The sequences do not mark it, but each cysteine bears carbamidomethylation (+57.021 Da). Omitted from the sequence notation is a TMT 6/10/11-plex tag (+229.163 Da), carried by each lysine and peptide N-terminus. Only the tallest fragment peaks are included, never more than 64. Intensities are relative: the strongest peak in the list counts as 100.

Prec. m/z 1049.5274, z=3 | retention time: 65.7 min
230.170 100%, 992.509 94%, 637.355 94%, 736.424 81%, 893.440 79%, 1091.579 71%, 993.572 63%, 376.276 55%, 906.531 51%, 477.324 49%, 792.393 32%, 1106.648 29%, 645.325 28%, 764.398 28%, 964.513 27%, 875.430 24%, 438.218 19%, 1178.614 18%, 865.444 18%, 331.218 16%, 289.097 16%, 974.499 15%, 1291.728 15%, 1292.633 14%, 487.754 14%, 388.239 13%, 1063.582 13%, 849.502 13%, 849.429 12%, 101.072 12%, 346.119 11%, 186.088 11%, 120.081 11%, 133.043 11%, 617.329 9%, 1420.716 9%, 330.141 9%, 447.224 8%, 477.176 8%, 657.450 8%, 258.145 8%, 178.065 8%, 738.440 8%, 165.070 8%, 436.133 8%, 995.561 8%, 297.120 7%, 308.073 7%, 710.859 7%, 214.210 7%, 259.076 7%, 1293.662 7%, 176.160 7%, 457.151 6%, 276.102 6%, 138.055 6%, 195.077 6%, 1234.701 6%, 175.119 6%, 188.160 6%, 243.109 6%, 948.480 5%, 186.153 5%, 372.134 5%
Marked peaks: imm Q 101.072, imm F 120.081, imm C(cam) 133.043, internal QG 186.088, intact tag 230.170, internal NQ 243.109, internal LSG 258.145, internal QM(ox) 276.102, internal CQ 289.097, internal M(ox)C 308.073, internal SNQ 330.141, b1+ 331.218, internal CQG 346.119, y1+ 376.276, b2+ 388.239, internal QM(ox)C 436.133, internal SNQM(ox) 477.176, y2+ 477.324, a4+ 617.329, y3+ 637.355, b4+ 645.325, y4+ 736.424, a5+ 764.398, b5+ 792.393, y5+ 849.502, a6+ 865.444, b6-H2O+ 875.430, b6+ 893.440, y6+ 906.531, a7+ 964.513, b7-H2O+ 974.499, b7+ 992.509, a8+ 1063.582, b8+ 1091.579, y8+ 1106.648, b9+ 1178.614, y9+ 1234.701, y10+ 1291.728, b11+ 1420.716
First choice: TGPCFTVVSNQM(ox)CQGQLSGIVCTK [99%]
Modifications: oxidation on M12
Molecular formula: C126[13C]8H222N34[15N]2O42S4
Intensity explained: 81%
Cleavages seen: 18 of 23
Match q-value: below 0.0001
Organism: Mus musculus
Observed mass: 3145.560 Da
Stretches of unproven order: P3-C4, N10-Q11, M12-Q14, L17-S18

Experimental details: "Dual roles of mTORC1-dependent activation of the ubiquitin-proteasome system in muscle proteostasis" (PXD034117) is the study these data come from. Origin (species): Mus musculus. Cleavage enzyme: trypsin. Instrument: Q Exactive HF.